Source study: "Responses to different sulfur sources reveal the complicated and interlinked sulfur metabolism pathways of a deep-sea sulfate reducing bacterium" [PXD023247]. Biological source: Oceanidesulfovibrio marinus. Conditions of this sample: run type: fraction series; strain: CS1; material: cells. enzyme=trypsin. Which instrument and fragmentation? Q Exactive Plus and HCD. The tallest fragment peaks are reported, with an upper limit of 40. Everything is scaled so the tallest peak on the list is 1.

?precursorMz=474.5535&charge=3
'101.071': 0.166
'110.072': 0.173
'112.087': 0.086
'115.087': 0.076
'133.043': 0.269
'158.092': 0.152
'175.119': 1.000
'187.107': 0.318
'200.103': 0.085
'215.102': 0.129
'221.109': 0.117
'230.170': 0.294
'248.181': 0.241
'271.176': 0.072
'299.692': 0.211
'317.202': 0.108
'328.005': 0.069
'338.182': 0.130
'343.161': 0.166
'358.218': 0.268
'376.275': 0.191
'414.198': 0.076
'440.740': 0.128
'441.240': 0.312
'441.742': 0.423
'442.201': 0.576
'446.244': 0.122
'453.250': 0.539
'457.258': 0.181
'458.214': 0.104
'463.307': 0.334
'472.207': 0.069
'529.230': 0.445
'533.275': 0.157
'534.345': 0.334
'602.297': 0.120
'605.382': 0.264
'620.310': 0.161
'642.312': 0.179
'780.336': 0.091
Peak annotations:
m/z 175.12: y1 +R
m/z 472.21: y3 +C(cam)H
m/z 529.23: y4 +G
m/z 642.31: y5 +L
m/z 446.24: b2 +(tmt)-TD
m/z 533.28: b3 +S
m/z 620.31: b4 +S
m/z 780.34: b5 +C(cam)
m/z 158.09: y1-NH3
m/z 602.30: b4-H2O
m/z 110.07: H immonium
m/z 112.09: R-NH3 immonium
m/z 133.04: C(cam) immonium
m/z 230.17: whole tag
Possible peptides:
1) (tmt)-TDSSC(cam)LGC(cam)HR, probability 99%
Modifications: a TMT 6/10/11-plex tag on the N-terminus, carbamidomethylation on C5 and carbamidomethylation on C8 | Mass error: -0.2 ppm | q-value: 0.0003 | Source protein: Cytochrome C (DQK91_11625, A0A6P1ZF51) | Residues: 101-110 | Protein's organism: Oceanidesulfovibrio marinus | Order not shown by the fragments: T1-D2, C8-H9